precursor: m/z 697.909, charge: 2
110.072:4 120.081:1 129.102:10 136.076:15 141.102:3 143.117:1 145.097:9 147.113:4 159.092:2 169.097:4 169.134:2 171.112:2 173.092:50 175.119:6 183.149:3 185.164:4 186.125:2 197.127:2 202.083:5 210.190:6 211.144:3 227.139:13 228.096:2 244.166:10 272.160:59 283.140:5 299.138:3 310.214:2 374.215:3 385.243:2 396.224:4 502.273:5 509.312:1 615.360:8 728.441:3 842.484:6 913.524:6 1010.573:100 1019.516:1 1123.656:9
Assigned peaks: 175.12 [y1]; 374.22 [y3]; 502.27 [y4]; 615.36 [y5]; 728.44 [y6]; 842.48 [y7]; 913.52 [y8]; 1010.57 [y9]; 1123.66 [y10]; 173.09 [b2]; 272.16 [b3]; 385.24 [b4]; 145.10 [a2]; 244.17 [a3]; 141.10 [int PA-CO]; 143.12 [int AV-CO]; 169.10 [int PA]; 171.11 [int AV]; 183.15 [int LP-CO]; 211.14 [int LP]; 283.14 [int PAN]; 310.21 [int VLP]; 396.22 [int LPAN]; 509.31 [int PANLI]
Top candidate: TAVLPANLIQAQR (very high, 99%)
Formula: C61H107N19O18; Calculated mass: 1393.8041 Da; Intensity explained: 80%; Organism: Bacillus subtilis; Residues the ladder does not order: T1-A2, A11-Q12

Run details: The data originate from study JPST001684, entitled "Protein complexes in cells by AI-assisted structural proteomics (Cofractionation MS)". Organism: Bacillus subtilis subsp. subtilis str. 168. Sample conditions: strain: 168. Peptides were produced with trypsin as the protease. The mass spectrometer was Q Exactive.